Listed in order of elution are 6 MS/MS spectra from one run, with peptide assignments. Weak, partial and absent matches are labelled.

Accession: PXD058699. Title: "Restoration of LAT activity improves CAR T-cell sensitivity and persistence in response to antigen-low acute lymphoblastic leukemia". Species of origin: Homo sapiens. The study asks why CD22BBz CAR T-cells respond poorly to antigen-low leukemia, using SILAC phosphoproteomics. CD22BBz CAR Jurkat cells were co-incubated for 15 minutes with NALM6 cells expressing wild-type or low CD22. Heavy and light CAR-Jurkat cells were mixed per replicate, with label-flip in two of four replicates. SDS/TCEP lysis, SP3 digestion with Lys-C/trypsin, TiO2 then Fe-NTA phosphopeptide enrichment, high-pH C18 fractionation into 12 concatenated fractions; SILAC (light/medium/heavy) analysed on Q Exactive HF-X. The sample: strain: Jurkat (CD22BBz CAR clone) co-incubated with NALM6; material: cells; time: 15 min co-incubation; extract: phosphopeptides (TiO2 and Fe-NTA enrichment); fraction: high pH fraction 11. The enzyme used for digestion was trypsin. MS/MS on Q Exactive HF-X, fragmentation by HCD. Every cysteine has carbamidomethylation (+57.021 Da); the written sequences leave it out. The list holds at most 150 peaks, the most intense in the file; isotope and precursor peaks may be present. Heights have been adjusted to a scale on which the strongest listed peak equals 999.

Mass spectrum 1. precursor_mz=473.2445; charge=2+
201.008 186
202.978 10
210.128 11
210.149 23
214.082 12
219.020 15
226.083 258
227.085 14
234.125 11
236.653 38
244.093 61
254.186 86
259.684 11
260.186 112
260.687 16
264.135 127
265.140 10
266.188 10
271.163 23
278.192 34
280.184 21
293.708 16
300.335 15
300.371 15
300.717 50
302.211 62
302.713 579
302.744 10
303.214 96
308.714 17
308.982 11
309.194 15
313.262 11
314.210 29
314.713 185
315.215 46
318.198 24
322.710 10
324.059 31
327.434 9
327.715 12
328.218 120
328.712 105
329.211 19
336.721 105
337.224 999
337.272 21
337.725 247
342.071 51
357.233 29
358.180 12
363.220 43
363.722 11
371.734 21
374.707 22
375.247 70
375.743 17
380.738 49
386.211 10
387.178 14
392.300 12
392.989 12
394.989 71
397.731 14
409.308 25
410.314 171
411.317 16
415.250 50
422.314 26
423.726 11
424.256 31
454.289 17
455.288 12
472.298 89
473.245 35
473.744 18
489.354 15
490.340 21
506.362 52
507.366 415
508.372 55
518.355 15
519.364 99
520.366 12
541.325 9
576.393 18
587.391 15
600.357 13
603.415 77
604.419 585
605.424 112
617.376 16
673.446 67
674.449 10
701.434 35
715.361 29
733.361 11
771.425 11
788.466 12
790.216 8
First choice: SSS[Phospho]PPPR[Label:13C(6)]K[Label:2H(4)]
Confidence in the match: near certain, 99%
Elemental formula: C30[13C]6H59[2H]4N12O15P
Calculated mass: 944.4726 Da
Bond coverage: 5 of 7
Species: Homo sapiens
Observed mass: 944.474 Da
Interpreted peaks:
244.093 b3-H3PO4+
254.186 y4++
302.713 y5++
303.214 y5++ isotope
313.262 y2+
324.059 b3-H2O+
337.224 y6-H3PO4++
337.725 y6-H3PO4++ isotope
342.071 b3+
357.233 PPR[Label:13C(6)] internal
380.738 y7-H3PO4++
386.211 y6++
392.300 y3-H2O+
410.314 y3+
411.317 y3+ isotope
424.256 precursor-H3PO4++
454.289 PPPR[Label:13C(6)] internal
473.245 precursor++
473.744 precursor++ isotope
489.354 y4-H2O+
490.340 y4-NH3+
507.366 y4+
508.372 y4+ isotope
587.391 y5-NH3+
604.419 y5+
605.424 y5+ isotope
673.446 y6-H3PO4+
674.449 y6-H3PO4+ isotope
771.425 y6+

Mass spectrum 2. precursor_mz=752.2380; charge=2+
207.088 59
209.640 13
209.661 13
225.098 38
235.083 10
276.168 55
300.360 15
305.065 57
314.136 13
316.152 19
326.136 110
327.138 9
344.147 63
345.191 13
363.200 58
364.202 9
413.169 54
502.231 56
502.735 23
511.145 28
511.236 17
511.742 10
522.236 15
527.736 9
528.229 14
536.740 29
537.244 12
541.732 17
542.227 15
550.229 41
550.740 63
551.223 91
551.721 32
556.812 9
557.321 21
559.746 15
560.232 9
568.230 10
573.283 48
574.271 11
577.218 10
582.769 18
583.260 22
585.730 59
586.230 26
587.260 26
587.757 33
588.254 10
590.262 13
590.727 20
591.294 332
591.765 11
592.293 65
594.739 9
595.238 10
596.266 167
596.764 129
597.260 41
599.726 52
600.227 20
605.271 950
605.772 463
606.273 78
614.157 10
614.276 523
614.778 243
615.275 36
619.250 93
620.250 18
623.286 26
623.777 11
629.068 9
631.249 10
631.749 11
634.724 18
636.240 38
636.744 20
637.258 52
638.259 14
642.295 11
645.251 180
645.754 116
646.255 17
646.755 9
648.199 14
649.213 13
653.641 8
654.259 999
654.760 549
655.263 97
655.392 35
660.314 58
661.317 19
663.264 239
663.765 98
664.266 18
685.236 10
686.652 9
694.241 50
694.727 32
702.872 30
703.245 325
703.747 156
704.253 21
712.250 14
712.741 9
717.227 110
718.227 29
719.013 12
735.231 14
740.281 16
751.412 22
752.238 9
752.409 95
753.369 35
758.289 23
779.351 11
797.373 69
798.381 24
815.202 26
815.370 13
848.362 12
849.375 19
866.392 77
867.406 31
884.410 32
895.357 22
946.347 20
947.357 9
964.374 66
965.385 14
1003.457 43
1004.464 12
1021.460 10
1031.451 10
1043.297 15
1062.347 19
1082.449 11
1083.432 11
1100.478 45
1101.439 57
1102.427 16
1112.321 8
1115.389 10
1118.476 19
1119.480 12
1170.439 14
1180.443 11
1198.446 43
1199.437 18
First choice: HS[Phospho]HS[Phospho]HS[Phospho]PMSTR
Confidence in the match: near certain, 99%
Elemental formula: C50H81N20O26P3S
Calculated mass: 1502.4564 Da
Bond coverage: 7 of 10
Species: Homo sapiens
Observed mass: 1502.461 Da
Interpreted peaks:
207.088 b2-H3PO4+
276.168 y2+
305.065 b2+
344.147 b3-H3PO4+
345.191 y3-H2O+
363.200 y3+
364.202 y3+ isotope
511.145 b4-H3PO4+
551.223 y9-H3PO4++
551.721 y9-H3PO4++ isotope
573.283 y5-H2O+
574.271 y5-NH3+
591.294 y5+
592.293 y5+ isotope
634.724 y10-H3PO4++
660.314 y6-H3PO4+
661.317 y6-H3PO4+ isotope
703.245 precursor-H3PO4++
703.747 precursor-H3PO4++ isotope
704.253 precursor-H3PO4++ 2nd isotope
740.281 y6-H2O+
752.238 precursor++
758.289 y6+
797.373 y7-H3PO4+
798.381 y7-H3PO4+ isotope
815.202 b6-H3PO4+
895.357 y7+
964.374 y8-H3PO4+
965.385 y8-H3PO4+ isotope
1043.297 b8-H3PO4+
1062.347 y8+
1101.439 y9-H3PO4+

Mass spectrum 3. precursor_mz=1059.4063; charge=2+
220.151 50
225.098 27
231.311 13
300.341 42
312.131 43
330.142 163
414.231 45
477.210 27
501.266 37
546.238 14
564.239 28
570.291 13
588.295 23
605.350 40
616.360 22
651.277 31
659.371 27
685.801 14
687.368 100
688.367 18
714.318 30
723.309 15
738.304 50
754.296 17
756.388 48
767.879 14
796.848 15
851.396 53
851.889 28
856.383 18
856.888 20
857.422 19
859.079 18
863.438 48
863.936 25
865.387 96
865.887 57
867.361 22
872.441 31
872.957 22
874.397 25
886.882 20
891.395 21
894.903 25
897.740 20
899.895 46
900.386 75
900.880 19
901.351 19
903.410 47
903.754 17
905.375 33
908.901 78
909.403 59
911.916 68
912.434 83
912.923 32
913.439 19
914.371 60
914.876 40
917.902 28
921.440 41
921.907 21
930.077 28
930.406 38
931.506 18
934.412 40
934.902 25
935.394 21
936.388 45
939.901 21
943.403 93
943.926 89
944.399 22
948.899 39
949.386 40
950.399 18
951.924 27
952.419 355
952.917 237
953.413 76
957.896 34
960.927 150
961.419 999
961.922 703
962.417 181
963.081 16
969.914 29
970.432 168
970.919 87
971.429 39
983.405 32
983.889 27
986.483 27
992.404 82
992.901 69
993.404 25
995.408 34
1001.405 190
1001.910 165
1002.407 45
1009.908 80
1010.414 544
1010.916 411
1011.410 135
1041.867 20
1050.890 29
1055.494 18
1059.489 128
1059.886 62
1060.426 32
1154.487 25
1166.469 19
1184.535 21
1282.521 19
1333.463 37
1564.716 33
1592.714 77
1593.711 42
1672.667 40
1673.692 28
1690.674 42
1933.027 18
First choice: R[Label:13C(6)]GGHSSVS[Phospho]TES[Phospho]ESSSFHSS
Confidence in the match: very likely, 95%
Elemental formula: C71[13C]6H120N26O40P2
Calculated mass: 2116.7832 Da
Bond coverage: 11 of 18
Species: Homo sapiens
Observed mass: 2116.798 Da
Interpreted peaks:
220.151 b2+
312.131 y3-H2O+
330.142 y3+
414.231 b4+
477.210 y4+
501.266 b5+
546.238 y5-H2O+
564.239 y5+
570.291 b6-H2O+
588.295 b6+
651.277 y6+
659.371 a7+
687.368 b7+
688.367 b7+ isotope
738.304 y7+
756.388 b8-H3PO4+
857.422 b9-H3PO4+
867.361 y8+
914.371 b17-H3PO4++
914.876 b17-H3PO4++ isotope
936.388 y9-H3PO4+
957.896 b18-H3PO4++
986.483 b10-H3PO4+
1010.414 precursor-H3PO4++
1010.916 precursor-H3PO4++ isotope
1011.410 precursor-H3PO4++ 2nd isotope
1050.890 precursor-NH3++
1166.469 y11-H3PO4+
1282.521 b12-H3PO4+
1333.463 y12-H3PO4+
1690.674 b16-H3PO4+

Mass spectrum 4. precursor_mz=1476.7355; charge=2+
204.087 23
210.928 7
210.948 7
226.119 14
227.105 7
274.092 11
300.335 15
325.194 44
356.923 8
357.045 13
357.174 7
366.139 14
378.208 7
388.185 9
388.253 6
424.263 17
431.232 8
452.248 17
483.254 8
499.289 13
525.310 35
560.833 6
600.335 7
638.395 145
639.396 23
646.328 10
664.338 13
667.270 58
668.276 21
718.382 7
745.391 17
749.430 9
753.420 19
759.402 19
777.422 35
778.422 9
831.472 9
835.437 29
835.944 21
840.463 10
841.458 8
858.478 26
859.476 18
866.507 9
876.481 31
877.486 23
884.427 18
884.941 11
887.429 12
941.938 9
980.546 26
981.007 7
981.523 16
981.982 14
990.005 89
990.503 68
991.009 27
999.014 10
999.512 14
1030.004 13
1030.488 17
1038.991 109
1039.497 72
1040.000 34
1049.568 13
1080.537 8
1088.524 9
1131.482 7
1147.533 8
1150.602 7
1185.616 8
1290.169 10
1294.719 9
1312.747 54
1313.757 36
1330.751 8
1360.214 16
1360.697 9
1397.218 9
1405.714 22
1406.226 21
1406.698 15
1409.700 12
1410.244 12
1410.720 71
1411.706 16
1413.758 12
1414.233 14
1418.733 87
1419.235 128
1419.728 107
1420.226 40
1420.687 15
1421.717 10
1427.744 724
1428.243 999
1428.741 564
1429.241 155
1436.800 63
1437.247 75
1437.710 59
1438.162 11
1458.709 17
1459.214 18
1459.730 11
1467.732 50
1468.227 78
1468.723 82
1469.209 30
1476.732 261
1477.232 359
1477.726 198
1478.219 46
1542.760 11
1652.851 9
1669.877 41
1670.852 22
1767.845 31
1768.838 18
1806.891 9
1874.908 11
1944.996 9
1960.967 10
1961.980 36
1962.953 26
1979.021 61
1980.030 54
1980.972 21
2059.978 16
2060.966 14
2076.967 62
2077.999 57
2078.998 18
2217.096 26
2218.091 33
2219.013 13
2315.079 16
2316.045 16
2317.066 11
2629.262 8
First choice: YLTASQLVPPDNQDTR[Label:13C(6)]S[Phospho]NLDITVGSR[Label:13C(6)]
Confidence in the match: very likely, 95%
Elemental formula: C109[13C]12H199N36O47P
Calculated mass: 2951.4429 Da
Bond coverage: 16 of 25
Species: Homo sapiens
Observed mass: 2951.456 Da
Interpreted peaks:
325.194 y3+
378.208 b3+
388.185 TASQ internal
424.263 y4+
431.232 b4-H2O+
525.310 y5+
638.395 y6+
639.396 y6+ isotope
646.328 b6-H2O+
664.338 b6+
667.270 PPDNQD internal
668.276 PPDNQD internal isotope
753.420 y7+
759.402 b7-H2O+
777.422 b7+
778.422 b7+ isotope
835.437 y15-H3PO4++
835.944 y15-H3PO4++ isotope
858.478 b8-H2O+
859.476 b8-H2O+ isotope
866.507 y8+
876.481 b8+
877.486 b8+ isotope
884.427 y15++
941.938 y16++
980.546 y9+
990.005 y18-H3PO4++
990.503 y18-H3PO4++ isotope
991.009 y18-H3PO4++ 2nd isotope
1030.004 y18-H2O++
1030.488 y18-NH3++
1038.991 y18++
1039.497 y18++ isotope
1040.000 y18++ 2nd isotope
1049.568 y10-H3PO4+
1088.524 y19++
1147.533 y10+
1185.616 b11+
1312.747 y12-H3PO4+
1313.757 y12-H3PO4+ isotope
1409.700 b13-H2O+
1410.720 y12+
1427.744 b13+
1428.741 b13+ isotope
1467.732 precursor-H2O++
1468.227 precursor-H2O++ isotope
1468.723 precursor-H2O++ 2nd isotope
1476.732 precursor++
1477.232 precursor++ isotope
1477.726 precursor++ 2nd isotope
1478.219 precursor++ 3rd isotope
1542.760 b14+
1669.877 y15-H3PO4+
1767.845 y15+
1768.838 y15+ isotope
1874.908 b17-H3PO4+
1979.021 y18-H3PO4+
1980.030 y18-H3PO4+ isotope
2059.978 y18-NH3+
2060.966 y18-NH3+ isotope
2076.967 y18+
2217.096 b20-H3PO4+
2218.091 b20-H3PO4+ isotope
2315.079 b20+

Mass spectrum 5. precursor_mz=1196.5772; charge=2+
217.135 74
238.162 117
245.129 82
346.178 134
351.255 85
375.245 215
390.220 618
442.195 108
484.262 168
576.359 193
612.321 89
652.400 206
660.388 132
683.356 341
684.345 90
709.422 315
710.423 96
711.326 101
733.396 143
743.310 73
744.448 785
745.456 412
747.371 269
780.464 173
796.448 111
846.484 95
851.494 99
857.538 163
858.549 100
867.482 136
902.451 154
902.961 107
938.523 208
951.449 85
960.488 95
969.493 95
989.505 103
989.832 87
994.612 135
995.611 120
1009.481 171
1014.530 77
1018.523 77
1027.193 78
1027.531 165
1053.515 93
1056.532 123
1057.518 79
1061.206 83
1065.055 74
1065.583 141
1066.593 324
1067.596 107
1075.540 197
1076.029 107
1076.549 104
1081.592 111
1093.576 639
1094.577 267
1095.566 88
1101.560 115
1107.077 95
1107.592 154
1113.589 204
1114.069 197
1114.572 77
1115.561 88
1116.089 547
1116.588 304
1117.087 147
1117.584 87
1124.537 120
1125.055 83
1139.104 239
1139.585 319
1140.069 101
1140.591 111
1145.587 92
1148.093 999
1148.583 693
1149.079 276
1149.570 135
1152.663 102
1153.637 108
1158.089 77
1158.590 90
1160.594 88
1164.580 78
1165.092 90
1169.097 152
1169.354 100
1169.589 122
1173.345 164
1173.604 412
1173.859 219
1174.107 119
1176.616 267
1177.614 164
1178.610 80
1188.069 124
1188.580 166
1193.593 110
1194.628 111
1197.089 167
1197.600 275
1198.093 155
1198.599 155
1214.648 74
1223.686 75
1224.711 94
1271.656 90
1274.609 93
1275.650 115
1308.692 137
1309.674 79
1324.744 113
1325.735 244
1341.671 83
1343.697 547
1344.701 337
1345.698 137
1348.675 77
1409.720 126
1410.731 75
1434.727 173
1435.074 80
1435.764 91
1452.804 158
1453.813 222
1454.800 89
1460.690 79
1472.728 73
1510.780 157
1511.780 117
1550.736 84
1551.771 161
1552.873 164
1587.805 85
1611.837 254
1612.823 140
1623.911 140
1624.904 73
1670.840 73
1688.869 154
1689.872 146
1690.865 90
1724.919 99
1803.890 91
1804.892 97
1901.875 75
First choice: S[Phospho]PTM[Oxidation]EQAVQTASAHLPAPAAVGR[Label:13C(6)]
Confidence in the match: very likely, 90%
Elemental formula: C91[13C]6H161N30O36PS
Calculated mass: 2391.1349 Da
Bond coverage: 8 of 22
Species: Homo sapiens
Observed mass: 2391.140 Da
Interpreted peaks:
238.162 y2+
576.359 y6+
743.310 b7-H3PO4+
744.448 y8+
745.456 y8+ isotope
857.538 y9+
858.549 y9+ isotope
867.482 y18-NH3++
1057.518 b22-H3PO4++
1152.663 y12+
1164.580 precursor-CH4SO++
1188.069 precursor-NH3++
1188.580 precursor-NH3++ isotope
1223.686 y13+
1324.744 y14+
1435.764 y15-NH3+
1452.804 y15+
1453.813 y15+ isotope
1550.736 b15-H3PO4+

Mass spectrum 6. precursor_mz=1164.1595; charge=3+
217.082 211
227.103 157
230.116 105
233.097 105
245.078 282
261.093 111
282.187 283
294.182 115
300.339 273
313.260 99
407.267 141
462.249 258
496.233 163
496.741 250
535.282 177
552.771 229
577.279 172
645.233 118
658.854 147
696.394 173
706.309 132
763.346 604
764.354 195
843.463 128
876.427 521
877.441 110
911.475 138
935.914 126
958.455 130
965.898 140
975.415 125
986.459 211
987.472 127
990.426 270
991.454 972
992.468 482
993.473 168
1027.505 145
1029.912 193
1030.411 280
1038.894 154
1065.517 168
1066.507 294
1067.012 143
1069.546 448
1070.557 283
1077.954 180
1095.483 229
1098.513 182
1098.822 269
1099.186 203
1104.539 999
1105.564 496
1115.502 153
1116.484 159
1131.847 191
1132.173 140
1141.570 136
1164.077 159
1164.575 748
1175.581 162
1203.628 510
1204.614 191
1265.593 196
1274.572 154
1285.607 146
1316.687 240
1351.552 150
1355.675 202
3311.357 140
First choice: DETDSPTVHLGLDS[Phospho]DS[Phospho]ESELVIDLGEDHSGR[Label:13C(6)]
Confidence in the match: toss-up, 40%
Could also be: DETDSPTVHLGLDSDS[Phospho]ES[Phospho]ELVIDLGEDHSGR[Label:13C(6)] - long shot, 25%; DETDSPTVHLGLDS[Phospho]DSES[Phospho]ELVIDLGEDHSGR[Label:13C(6)] - long shot, 20%; something unlisted - long shot, 15%
Species: Homo sapiens
Observed mass: 3489.457 Da
Interpreted peaks for the first candidate:
217.082 a2+
245.078 b2+
462.249 y4+
496.233 y9++
552.771 y10++
577.279 y5+
645.233 b6+
658.854 y12++
706.309 y6+
763.346 y7+
764.354 y7+ isotope
876.427 y8+
991.454 y9+
1038.894 b19-H3PO4++
1095.483 b10+
1104.539 y10+
1203.628 y11+
1265.593 b12+
1274.572 y23-H3PO4++
1316.687 y12+